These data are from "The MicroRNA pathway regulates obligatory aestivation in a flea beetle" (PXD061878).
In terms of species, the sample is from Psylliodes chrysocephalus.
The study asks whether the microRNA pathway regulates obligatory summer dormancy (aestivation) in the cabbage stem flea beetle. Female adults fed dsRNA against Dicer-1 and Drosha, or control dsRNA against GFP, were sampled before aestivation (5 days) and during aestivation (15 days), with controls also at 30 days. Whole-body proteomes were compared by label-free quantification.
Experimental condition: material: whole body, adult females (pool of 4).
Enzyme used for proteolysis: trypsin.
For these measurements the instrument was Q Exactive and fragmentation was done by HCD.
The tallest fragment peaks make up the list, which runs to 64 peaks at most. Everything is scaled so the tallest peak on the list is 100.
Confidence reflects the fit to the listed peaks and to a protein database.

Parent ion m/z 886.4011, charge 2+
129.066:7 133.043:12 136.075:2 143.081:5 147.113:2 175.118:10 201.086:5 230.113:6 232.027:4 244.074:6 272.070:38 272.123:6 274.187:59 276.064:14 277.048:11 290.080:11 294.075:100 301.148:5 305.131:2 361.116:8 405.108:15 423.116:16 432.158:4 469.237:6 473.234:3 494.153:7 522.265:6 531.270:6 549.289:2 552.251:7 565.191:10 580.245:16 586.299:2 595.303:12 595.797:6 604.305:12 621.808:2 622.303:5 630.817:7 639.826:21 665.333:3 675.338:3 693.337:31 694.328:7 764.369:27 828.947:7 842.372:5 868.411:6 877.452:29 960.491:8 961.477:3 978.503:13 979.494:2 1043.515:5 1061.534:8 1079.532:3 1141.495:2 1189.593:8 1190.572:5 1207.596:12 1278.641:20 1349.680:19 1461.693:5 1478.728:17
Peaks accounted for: y2 at 294.075, internal EC(cam)-H2O at 272.070, b7 at 693.337, b9 at 877.452, b8 at 764.369, b13++ at 639.826, b13 at 1278.641, b14 at 1349.680, b15 at 1478.728, y3 at 423.116, b6 at 580.245, y3-H2O at 405.108, y2-H2O at 276.064, b10 at 978.503, immonium C(cam) at 133.043, b12++ at 604.305, b12-H2O++ at 595.303, b12 at 1207.596, internal EC(cam) at 290.080, y5 at 565.191, b10-H2O at 960.491, b12-H2O at 1189.593, b11-H2O at 1061.534, internal AEC(cam) at 361.116, y4 at 494.153, b13-H2O++ at 630.817, a6 at 552.251, internal AAE at 272.123, internal TQ at 230.113, b12-NH3++ at 595.797, b11-H2O++ at 531.270, internal AE at 201.086, b12-NH3 at 1190.572, y16-NH3++ at 842.372, b2 at 143.081, b15-NH3 at 1461.693, internal TQA at 301.148, b14++ at 675.338, b11 at 1079.532, a7 at 665.333, b10-NH3 at 961.477
Best candidate: AANDAHIALTTQAAEC(cam)D
Probability: 0.99
Mods: carbamidomethylation on C16 | Molecular formula: C71H114N22O29S | Calculated mass: 1770.7843 Da | Mass error: +1.9 ppm | Intensity explained: 78% | Backbone bonds with an ion: 11 of 16 | From protein: Farnesoic acid O-methyl transferase domain-containing protein (PSYICH_LOCUS7491, A0A9P0CVC4) | Location: 30-46 | Organism: Psylliodes chrysocephalus | Residues whose order the peaks leave open: N3-H6, C16-D17